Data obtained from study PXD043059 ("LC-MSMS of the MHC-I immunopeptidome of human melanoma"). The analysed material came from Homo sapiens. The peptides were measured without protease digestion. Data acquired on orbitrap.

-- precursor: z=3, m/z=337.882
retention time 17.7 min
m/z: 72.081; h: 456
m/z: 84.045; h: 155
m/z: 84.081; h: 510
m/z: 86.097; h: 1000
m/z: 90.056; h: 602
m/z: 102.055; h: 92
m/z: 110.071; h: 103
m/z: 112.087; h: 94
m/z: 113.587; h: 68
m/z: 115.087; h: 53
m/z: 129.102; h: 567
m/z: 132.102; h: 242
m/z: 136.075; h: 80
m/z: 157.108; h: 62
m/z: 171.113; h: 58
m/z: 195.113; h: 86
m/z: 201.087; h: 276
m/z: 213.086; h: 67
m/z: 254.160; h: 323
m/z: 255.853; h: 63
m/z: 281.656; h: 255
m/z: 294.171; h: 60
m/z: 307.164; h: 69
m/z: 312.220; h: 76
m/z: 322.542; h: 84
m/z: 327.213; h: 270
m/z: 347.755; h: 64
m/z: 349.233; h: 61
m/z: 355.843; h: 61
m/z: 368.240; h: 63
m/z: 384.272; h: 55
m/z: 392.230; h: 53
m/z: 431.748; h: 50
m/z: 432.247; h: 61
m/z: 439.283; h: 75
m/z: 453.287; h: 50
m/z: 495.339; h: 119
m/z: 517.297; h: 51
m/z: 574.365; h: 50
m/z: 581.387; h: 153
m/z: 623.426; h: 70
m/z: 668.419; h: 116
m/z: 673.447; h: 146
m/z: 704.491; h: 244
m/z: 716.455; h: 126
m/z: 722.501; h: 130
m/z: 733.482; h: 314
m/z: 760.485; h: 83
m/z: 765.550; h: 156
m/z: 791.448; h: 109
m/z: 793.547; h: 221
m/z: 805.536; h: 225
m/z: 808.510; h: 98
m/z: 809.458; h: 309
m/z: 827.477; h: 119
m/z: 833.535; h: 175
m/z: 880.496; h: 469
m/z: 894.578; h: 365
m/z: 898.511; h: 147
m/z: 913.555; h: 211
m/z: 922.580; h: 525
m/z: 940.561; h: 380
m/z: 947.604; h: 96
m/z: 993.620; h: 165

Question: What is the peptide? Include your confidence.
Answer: RPIKKVAEA, almost certain

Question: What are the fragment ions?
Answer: 72.081 = Imm-V, 84.045 = Imm-E-H2O, 84.081 = Imm-K-NH3, 86.097 = Imm-L/I, 90.056 = y1, 102.055 = Imm-E, 112.087 = Imm-R-NH3, 201.087 = y2-H2O, 254.160 = b2, 312.220 = b5 2+, 349.233 = b3-H2O, 453.287 = b8-NH3 2+, 495.339 = b4, 517.297 = y5, 623.426 = b5, 704.491 = b6-H2O, 722.501 = b6, 793.547 = b7, 894.578 = a8, 922.580 = b8

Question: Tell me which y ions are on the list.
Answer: y1 and y5.

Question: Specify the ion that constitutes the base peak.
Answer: The signal at m/z 86.097 is annotated Imm-L/I: the immonium ion of leucine or isoleucine.

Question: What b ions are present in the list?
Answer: b2, b4, b5, b6, b7 and b8.

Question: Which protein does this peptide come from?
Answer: pre-rRNA 2'-O-ribose RNA methyltransferase FTSJ3 (FTSJ3, Q8IY81), residues 737 to 745.